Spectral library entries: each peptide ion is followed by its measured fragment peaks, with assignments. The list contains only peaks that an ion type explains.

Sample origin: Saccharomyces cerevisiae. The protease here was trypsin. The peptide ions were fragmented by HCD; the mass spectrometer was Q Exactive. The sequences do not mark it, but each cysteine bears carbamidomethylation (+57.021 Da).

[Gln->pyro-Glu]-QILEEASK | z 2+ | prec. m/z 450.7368
[129.102,953] y1-H2O | [130.086,578] y1-NH3 | [147.112,641] y1 |
[197.128,882] a2 | [215.138,349] int(LE-CO) | [216.133,141] y2-H2O |
[234.144,816] y2 | [243.133,522] int(LE) | [305.181,471] y3 |
[372.175,115] int(LEE) | [416.213,461] y4-H2O | [434.223,999] y4 |
[545.253,583] y5-H2O | [563.265,712] y5 | [676.349,579] y6
Estimated probability: 0.99

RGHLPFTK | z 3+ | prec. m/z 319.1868
[120.080,192] immonium F | [129.102,395] y1-H2O | [130.085,161] y1-NH3 |
[147.112,202] y1 | [167.092,42] b3-H2O^2+ | [176.097,171] b3^2+ |
[195.086,55] int(GH) | [197.102,57] b2-NH3 | [214.129,43] b2 |
[217.132,291] int(PF-CO) | [230.148,53] y2-H2O | [245.127,130] int(PF) |
[246.643,71] y4^2+ | [248.159,298] y2 | [251.149,42] int(HL) |
[323.191,403] a3 | [333.175,66] b3-H2O | [346.174,79] int(PFT) |
[351.186,999] b3 | [395.226,179] y3 | [436.276,257] a4 |
[464.270,183] b4 | [492.278,168] y4
Estimated probability: 0.99

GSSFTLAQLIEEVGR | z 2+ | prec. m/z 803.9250
[120.080,618] immonium F | [175.118,395] y1 | [232.139,250] y2 |
[331.206,160] y3 | [460.249,202] y4 | [575.281,139] b6-H2O |
[589.292,281] y5 | [702.373,434] y6 | [815.458,380] y7 |
[926.488,186] y8-NH3 | [943.524,554] y8 | [1014.553,999] y9 |
[1127.641,390] y10 | [1228.680,412] y11
Estimated probability: 0.99

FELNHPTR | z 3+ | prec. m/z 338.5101
[120.081,999] immonium F | [175.118,176] y1 | [187.113,35] y3^2+ |
[249.122,123] a2 | [252.108,60] int(NH) | [255.642,106] y4^2+ |
[276.166,71] y2 | [277.117,47] b2 | [312.663,40] y5^2+ |
[356.191,41] y3-NH3 | [360.691,44] y6-NH3^2+ | [373.218,578] y3 |
[424.721,70] y7-H2O^2+ | [510.276,129] y4 | [624.318,92] y5
Estimated probability: 0.99

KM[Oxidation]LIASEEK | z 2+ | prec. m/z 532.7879
[129.102,999] y1-H2O | [130.086,341] y1-NH3 | [147.112,307] y1 |
[212.139,129] b2-CH4SO | [258.144,339] y2-H2O | [259.092,66] int(EE) |
[259.110,89] b2-NH3 | [276.137,87] b2 | [276.154,397] y2 |
[445.244,84] int(M[Oxidation]LIA) | [492.227,153] y4 | [500.786,287] parent-CH4SO^2+ |
[524.274,124] parent-NH3^2+ | [563.263,481] y5 | [676.348,155] y6 |
[872.467,547] y8-CH4SO | [936.468,353] y8
Estimated probability: 0.99

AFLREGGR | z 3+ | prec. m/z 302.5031
[120.081,999] immonium F | [158.092,45] y1-NH3 | [175.118,81] y1 |
[191.117,69] a2 | [219.112,14] b2 | [279.142,24] y5-NH3^2+ |
[287.655,45] y5^2+ | [289.161,80] y3 | [335.683,30] y6-NH3^2+ |
[344.197,261] y6^2+ | [400.192,40] y4-H2O | [401.176,19] y4-NH3 |
[418.203,126] y4 | [557.277,139] y5-NH3 | [670.362,24] y6-NH3
Estimated probability: 0.98